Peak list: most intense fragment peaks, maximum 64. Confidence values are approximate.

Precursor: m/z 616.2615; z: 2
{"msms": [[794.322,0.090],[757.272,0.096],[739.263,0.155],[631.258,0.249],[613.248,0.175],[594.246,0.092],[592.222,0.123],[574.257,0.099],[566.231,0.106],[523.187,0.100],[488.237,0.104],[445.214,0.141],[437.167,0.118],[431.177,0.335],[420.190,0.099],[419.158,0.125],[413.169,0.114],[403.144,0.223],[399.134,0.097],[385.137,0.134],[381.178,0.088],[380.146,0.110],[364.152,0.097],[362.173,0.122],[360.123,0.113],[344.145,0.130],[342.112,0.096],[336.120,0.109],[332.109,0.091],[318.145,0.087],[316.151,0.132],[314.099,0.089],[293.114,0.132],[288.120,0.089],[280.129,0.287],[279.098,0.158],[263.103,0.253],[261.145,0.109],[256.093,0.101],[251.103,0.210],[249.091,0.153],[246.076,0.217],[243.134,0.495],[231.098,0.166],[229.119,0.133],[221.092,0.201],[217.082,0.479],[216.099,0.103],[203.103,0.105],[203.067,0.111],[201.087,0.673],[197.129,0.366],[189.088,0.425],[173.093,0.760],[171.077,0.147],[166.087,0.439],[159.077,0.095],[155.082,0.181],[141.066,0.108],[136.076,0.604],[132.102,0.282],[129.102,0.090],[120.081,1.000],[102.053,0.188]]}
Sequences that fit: {"AESDLDYGTNF": "99%"}
Theoretical neutral mass: 1230.5041 Da | Precursor mass error: +3.6 ppm | Protein match: Ephrin type-A receptor 2 (EPHA2, P29317) | Protein's organism: Homo sapiens | Observed mass: 1230.508 Da | Residues the ladder does not order: A1-E2, L5-D6
Annotated peaks:
mz,ion
166.087,y1
280.129,y2
381.178,y3
201.087,b2
288.120,b3
403.144,b4
631.258,b6
794.322,b7
263.103,y2-NH3
364.152,y3-NH3
420.190,y4-H2O
385.137,b4-H2O
613.248,b6-H2O
173.093,a2
141.066,int. GT-H2O
159.077,int. GT
189.088,int. ES-CO
203.067,int. SD
216.099,int. TN
217.082,int. ES
221.092,int. YG
229.119,int. DL
251.103,int. DY-CO
279.098,int. DY
314.099,int. ESD-H2O
316.151,int. SDL
332.109,int. ESD
336.120,int. DYG
344.145,int. DLD
431.177,int. SDLD
437.167,int. DYGT
120.081,Imm-F
136.076,Imm-Y

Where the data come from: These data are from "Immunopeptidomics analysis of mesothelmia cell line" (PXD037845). Biological source: Homo sapiens. Take into account that no protease digestion was applied to these peptides. The spectra were recorded on Orbitrap Fusion.